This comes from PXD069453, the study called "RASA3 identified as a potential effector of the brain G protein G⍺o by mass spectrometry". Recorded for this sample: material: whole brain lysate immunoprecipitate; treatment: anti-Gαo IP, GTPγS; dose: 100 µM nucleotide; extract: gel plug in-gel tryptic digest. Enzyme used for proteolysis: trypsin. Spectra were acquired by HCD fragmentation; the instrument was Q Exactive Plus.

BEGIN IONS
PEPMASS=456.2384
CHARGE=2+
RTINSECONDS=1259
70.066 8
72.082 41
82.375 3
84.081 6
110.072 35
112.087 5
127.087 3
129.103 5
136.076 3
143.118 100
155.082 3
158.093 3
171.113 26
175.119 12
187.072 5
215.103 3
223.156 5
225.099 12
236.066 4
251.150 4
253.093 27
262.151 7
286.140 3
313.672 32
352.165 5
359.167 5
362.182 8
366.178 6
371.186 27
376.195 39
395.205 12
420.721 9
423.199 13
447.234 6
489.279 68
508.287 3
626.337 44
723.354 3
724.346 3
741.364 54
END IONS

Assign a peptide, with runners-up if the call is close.
1) AVDHINSR 0.99

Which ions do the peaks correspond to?
175.12 y1 | 262.15 y2 | 376.20 y3 | 489.28 y4 | 626.34 y5 | 313.67 y5^2 | 741.36 y6 | 371.19 y6^2 | 420.72 y7^2 | 171.11 b2 | 286.14 b3 | 423.20 b4 | 158.09 y1-NH3 | 359.17 y3-NH3 | 723.35 y6-H2O | 362.18 y6-H2O^2 | 143.12 a2 | 395.21 a4 | 447.23 p-H2O^2 | 215.10 VD internal | 223.16 HI-CO internal | 225.10 DH-CO internal | 251.15 HI internal | 253.09 DH internal | 352.17 VDH internal | 366.18 DHI internal | 72.08 imm. V | 110.07 imm. H | 112.09 imm. R-NH3

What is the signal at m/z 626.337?
The peak at m/z 626.337 is y5: the last 5 residues (HINSR), charge 1+.